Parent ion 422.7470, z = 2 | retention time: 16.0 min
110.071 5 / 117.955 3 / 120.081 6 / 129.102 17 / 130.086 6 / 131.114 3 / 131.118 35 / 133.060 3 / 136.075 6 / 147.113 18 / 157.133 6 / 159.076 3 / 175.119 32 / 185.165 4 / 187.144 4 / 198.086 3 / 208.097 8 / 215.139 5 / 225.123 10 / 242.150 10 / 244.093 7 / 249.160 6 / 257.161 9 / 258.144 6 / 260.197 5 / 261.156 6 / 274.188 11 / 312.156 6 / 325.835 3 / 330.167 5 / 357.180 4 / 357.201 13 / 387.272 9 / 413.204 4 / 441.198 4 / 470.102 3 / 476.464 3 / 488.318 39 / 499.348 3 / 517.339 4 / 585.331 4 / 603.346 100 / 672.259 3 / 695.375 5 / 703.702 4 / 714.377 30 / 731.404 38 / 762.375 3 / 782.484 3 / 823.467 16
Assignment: LQDTLVR
Chance of being right: 99%
Next best: n/a
Mods: none; Elemental formula: C36H65N11O12; Monoisotopic mass: 843.4814 Da; Precursor mass error: -2.3 ppm; Backbone bonds with an ion: 6 of 6; Measured neutral mass: 843.479 Da; Order taken from the database: none
Fragment ions:
mz,ion
175.119,y1
274.188,y2
387.272,y3
488.318,y4
603.346,y5
731.404,y6
242.150,b2
357.180,b3
257.161,y2-NH3
585.331,y5-H2O
714.377,y6-NH3
357.201,y6-H2O²⁺
225.123,b2-NH3
441.198,b4-NH3
187.144,internal TL-CO
215.139,internal TL
244.093,internal QD
312.156,internal DTL-H2O
330.167,internal DTL

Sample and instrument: The proteins underwent trypsin digestion. Run on Q Exactive.